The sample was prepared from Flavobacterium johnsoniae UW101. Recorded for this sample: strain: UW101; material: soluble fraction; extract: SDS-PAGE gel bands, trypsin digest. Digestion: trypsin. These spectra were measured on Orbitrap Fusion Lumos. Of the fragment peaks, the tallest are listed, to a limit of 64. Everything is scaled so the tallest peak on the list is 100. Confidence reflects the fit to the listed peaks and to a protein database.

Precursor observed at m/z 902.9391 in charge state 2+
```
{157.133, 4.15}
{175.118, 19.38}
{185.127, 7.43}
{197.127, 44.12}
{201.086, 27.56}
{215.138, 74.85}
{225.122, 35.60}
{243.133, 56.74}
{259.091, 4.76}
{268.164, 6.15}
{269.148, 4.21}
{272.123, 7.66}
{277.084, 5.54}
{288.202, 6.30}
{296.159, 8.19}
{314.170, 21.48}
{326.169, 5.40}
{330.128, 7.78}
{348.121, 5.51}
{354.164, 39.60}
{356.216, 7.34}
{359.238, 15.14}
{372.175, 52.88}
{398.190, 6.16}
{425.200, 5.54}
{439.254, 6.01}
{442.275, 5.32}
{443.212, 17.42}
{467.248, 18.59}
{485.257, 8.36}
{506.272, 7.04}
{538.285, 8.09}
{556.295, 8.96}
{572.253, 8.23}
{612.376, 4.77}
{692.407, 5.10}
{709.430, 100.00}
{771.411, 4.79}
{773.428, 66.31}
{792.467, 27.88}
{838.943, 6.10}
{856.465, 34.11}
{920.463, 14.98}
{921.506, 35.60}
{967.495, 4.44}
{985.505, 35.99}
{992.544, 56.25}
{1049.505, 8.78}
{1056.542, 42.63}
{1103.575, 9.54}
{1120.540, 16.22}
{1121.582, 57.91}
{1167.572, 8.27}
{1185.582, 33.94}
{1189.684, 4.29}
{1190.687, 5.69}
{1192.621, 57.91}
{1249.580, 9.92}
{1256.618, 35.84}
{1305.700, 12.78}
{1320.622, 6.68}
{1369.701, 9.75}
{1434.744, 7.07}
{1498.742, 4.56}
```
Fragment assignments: y1 +R (175.118), y2 +L (288.202), y3 +A (359.238), y4 +M(+15.99) (506.272), y7 +PGL (773.428), y8 +M(+15.99) (920.463), y9 +E (1049.505), y10 +A (1120.540), y11 +E (1249.580), y12 +A (1320.622), b2 +EI (243.133), b3 +E (372.175), b4 +L (485.257), b5 +A (556.295), y4-CH4SO (442.275), y6-CH4SO (612.376), y7-CH4SO (709.430), y8-CH4SO (856.465), y9-CH4SO (985.505), y10-CH4SO (1056.542), y11-CH4SO (1185.582), y12-CH4SO (1256.618), y13-CH4SO (1369.701), y14-CH4SO (1498.742), b2-H2O (225.122), b3-H2O (354.164), b4-H2O (467.248), b5-H2O (538.285), a2 (215.138), internal PGL (268.164), internal AEA (272.123), internal ELA-H2O (296.159), internal ELA (314.170), internal EAE (330.128), internal AEM(+15.99) (348.121), internal IEL (356.216), internal ELAE (443.212)
Peptide: EIELAEAEM(+15.99)PGLM(+15.99)ALR - 0.99
Formula: C76H129N19O27S2 | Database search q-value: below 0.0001 | Source protein: Adenosylhomocysteinase (ahcY, A5FJK3) | Observed mass: 1803.864 Da | Order taken from the database: E1-I2, P10-L12